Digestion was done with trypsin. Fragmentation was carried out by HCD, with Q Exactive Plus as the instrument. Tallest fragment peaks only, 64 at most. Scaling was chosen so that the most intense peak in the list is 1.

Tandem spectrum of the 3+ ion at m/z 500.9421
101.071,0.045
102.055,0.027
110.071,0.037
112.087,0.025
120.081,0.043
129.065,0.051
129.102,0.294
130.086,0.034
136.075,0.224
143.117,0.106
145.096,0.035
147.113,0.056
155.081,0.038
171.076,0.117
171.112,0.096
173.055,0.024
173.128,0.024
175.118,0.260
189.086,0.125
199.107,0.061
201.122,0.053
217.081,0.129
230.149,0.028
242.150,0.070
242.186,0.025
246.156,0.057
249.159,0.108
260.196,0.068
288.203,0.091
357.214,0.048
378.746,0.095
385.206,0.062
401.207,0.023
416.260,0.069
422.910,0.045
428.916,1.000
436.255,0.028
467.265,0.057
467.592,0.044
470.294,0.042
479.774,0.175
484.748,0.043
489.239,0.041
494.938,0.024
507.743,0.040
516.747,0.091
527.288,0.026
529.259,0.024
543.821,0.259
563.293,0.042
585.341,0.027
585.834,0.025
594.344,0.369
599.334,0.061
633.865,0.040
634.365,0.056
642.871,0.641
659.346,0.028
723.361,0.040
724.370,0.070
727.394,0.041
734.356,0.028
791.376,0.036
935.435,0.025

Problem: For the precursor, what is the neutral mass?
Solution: Evaluating 3 × (m/z − 1.00728) gives 1499.804 Da.

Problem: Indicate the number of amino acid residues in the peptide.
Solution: Residues: 14.

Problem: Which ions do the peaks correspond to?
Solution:
m/z 175.118: y1
m/z 378.746: y7 2+
m/z 436.255: y8 2+
m/z 479.774: y9 2+
m/z 543.821: y10 2+
m/z 594.344: y11 2+
m/z 642.871: y12 2+
m/z 428.916: y12 3+
m/z 217.081: b2
m/z 529.259: b11 2+
m/z 585.341: y11-H2O 2+
m/z 585.834: y11-NH3 2+
m/z 633.865: y12-H2O 2+
m/z 189.086: a2
m/z 494.938: prec-H2O 3+
m/z 242.150: int. AVA
m/z 112.087: imm. R-NH3
m/z 634.365: y12-H2O 2+ isotope

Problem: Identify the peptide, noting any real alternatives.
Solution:
* TDPTKSDAVAALRR: firm, 99%
Looks chimeric with: LKDLPGSGGNM(+15.99)QIR (3+, m/z 501.26): b2 242.186, y2 288.203, b3 357.214, y3 416.260, b4 470.294, y4 563.293, y6 734.356, y7 791.376, y9 935.435